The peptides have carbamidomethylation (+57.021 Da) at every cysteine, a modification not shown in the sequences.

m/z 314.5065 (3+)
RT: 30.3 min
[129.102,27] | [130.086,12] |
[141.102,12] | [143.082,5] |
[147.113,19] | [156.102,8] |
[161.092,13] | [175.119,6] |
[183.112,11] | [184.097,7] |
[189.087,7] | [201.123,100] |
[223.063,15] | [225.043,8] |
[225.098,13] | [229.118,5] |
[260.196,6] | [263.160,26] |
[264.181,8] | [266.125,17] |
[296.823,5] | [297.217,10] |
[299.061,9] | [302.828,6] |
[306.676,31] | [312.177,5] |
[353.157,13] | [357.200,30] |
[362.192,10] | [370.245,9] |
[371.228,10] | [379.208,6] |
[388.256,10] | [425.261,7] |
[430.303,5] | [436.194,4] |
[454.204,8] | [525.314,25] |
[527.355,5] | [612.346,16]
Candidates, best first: {"DLTSHQLK": 0.99}
PTMs: none | Theoretical neutral mass: 940.4978 Da | Error: -0.1 ppm | Intensity explained: 73% | Bonds covered: 6 of 7 | From protein: Protein OS-9 homolog (YOS9, Q5ACR4) | Location: 19-26 | Precursor neutral mass: 940.498 Da | Specificity: one end was not made by the enzyme | Order taken from the database: D1-L2
Ions assigned:
mz,ion
147.113,y1
260.196,y2
388.256,y3
525.314,y4
263.160,y4^2+
612.346,y5
306.676,y5^2+
357.200,y6^2+
229.118,b2
129.102,y1-18
130.086,y1-17
370.245,y3-18
371.228,y3-17
201.123,a2
161.092,int(TS-28)
189.087,int(TS)
225.098,int(SH)
266.125,int(HQ)
353.157,int(SHQ)
379.208,int(HQL)
454.204,int(TSHQ)

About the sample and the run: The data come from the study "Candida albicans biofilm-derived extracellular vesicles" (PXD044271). Source organism: Candida albicans. Biofilm EVs (20 µg protein) lysed in SDS with sonication, TCA precipitated, SP3 bead cleanup, DTT/IAA, Trypsin/Lys-C digestion; nanoLC (PepMap C18) coupled to Q Exactive, data-dependent MS/MS, Mascot search against Swiss-Prot Fungi. Sample details: strain: SC5314; material: biofilm-derived extracellular vesicles; medium: RPMI 1640 with HEPES; time: 48 h biofilm growth. The peptides result from digestion with trypsin. MS used: Q Exactive HF.